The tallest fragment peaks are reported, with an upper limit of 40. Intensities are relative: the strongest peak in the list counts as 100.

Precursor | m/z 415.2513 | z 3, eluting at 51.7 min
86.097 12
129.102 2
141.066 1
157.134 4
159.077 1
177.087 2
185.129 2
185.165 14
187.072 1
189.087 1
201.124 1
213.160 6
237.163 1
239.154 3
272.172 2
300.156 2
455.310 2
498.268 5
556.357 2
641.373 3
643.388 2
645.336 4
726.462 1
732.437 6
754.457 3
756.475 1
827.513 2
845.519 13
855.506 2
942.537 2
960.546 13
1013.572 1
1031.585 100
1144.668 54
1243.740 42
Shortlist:
- VLADLGRKITSA (confidence 0.99)
Modifications: none
Theoretical neutral mass: 1242.7296 Da
Matched intensity: 89%
Bonds covered: 6 of 11
Source protein: Signal recognition particle subunit SRP54 (SRP54, P61011)
Neutral mass: 1242.732 Da
Peak identities: [(177.087, "y2+"), (732.437, "y7+"), (845.519, "y8+"), (960.546, "y9+"), (1031.585, "y10+"), (1144.668, "y11+"), (213.160, "b2+"), (159.077, "y2-H2O+"), (827.513, "y8-H2O+"), (942.537, "y9-H2O+"), (1013.572, "y10-H2O+"), (185.165, "a2+"), (1243.740, "prec+"), (157.134, "internal LA-CO"), (185.129, "internal LA"), (187.072, "internal AD"), (189.087, "internal TS"), (300.156, "internal LAD"), (455.310, "internal LGRK"), (86.097, "L/I immonium")]

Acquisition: The sample was obtained from Homo sapiens. No enzymatic digestion preceded the measurement of these peptides. Instrument: Orbitrap Fusion.